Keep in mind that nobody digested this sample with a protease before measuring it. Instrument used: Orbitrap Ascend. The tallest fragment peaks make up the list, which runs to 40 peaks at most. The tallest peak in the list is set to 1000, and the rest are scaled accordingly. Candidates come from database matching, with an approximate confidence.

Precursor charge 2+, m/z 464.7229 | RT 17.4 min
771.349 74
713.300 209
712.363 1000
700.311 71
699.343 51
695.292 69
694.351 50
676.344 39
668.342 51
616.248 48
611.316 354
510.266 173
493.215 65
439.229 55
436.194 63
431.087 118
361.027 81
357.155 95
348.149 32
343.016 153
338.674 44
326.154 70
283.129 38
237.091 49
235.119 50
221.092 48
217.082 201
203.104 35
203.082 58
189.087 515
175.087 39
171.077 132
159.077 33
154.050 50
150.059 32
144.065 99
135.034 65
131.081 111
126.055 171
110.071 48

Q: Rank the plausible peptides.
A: SETTARTY [0.99]

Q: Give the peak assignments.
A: {"y2 +TY": 283.129, "y3 +R": 439.229, "y4 +A": 510.266, "y5 +T": 611.316, "y6 +T": 712.363, "b2 +SE": 217.082, "y6-H2O": 694.351, "a2": 189.087, "int. TT": 203.104}

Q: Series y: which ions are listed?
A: y2, y3, y4, y5 and y6.

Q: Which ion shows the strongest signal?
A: The peak at m/z 712.363 is y6: the last 6 residues (TTARTY), charge 1+.

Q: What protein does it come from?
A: ATP-dependent 6-phosphofructokinase, liver type (PFKL, P17858), residues 146 to 153.

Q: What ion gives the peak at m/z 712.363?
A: For m/z 712.363, the assignment is y6: the last 6 residues (TTARTY), charge 1+.